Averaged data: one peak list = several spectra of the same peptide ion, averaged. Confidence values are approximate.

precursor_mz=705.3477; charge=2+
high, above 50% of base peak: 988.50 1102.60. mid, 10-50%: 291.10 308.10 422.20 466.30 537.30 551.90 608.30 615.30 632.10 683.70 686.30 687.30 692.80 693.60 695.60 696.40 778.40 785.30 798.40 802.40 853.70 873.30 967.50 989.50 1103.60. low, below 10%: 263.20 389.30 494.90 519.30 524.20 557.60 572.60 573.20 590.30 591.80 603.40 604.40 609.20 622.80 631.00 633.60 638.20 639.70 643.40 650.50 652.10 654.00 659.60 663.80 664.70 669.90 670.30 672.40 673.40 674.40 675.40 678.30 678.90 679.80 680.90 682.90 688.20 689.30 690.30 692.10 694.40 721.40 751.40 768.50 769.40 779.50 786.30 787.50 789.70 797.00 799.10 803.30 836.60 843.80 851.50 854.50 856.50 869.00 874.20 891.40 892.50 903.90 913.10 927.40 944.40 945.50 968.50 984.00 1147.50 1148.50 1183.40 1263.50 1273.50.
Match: FC[+57.0215]NPIGLAAGFDK
Probability correct: 99%
Other candidates: none close
Modifications: carbamidomethylation on C2 | Formula: C64H96N16O18S | Theoretical neutral mass: 1408.6809 Da | Matched intensity: 54% | Protein's organism: Schizosaccharomyces pombe | Order taken from the database: F1-C2, G10-F11
Matched peaks: 466.30 (y4); 537.30 (y5); 608.30 (y6); 721.40 (y7); 778.40 (y8); 891.40 (y9); 988.50 (y10); 1102.60 (y11); 551.90 (y11^2); 308.10 (b2); 422.20 (b3); 802.40 (b7); 873.30 (b8); 944.40 (b9); 1148.50 (b11); 1263.50 (b12); 590.30 (y6-18); 291.10 (b2-17); 615.30 (b5-17); 785.30 (b7-17); 927.40 (b9-17); 632.10 (y12^2 or b5); 609.20 (y6 isotope); 779.50 (y8 isotope); 786.30 (b7-17 isotope); 803.30 (b7 isotope); 874.20 (b8 isotope); 892.50 (y9 isotope); 945.50 (b9 isotope); 989.50 (y10 isotope); 1103.60 (y11 isotope)

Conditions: The sample was taken from Schizosaccharomyces pombe. Frag. method: CID. Fragment m/z values are accurate only to about 0.5.